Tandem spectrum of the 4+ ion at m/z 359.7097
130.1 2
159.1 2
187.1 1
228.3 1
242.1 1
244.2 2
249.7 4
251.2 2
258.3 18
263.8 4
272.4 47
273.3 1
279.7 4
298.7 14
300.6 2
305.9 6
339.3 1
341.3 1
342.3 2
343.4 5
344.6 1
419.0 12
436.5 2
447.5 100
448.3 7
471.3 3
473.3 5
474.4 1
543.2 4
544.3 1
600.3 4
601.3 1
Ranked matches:
#1 KDLWGLIHAINR, confident, 99%
Formula: C66H106N20O16; Calculated mass: 1434.8096 Da; Mass error: +0.1 ppm; Order taken from the database: K1-D2, L3-W4, A9-R12
Peak annotations: [(244.2, "b2+"), (272.4, "b4++"), (279.7, "y7+++"), (298.7, "y8+++"), (300.6, "b5++"), (305.9, "y5++"), (419.0, "y7++"), (447.5, "y8++"), (473.3, "y4+"), (474.4, "y4+ 13C"), (543.2, "b4+"), (544.3, "b4+ 13C"), (600.3, "b5+"), (601.3, "b5+ 13C")]

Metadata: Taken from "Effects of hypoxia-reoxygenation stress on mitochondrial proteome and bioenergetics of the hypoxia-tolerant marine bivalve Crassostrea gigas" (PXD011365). The sample originates from Magallana gigas. Conditions of this sample: material: gill mitochondria; extract: phosphoprotein-enriched mitochondrial proteins. Cleavage enzyme: trypsin. Expect fragment mass errors of up to 0.5 m/z.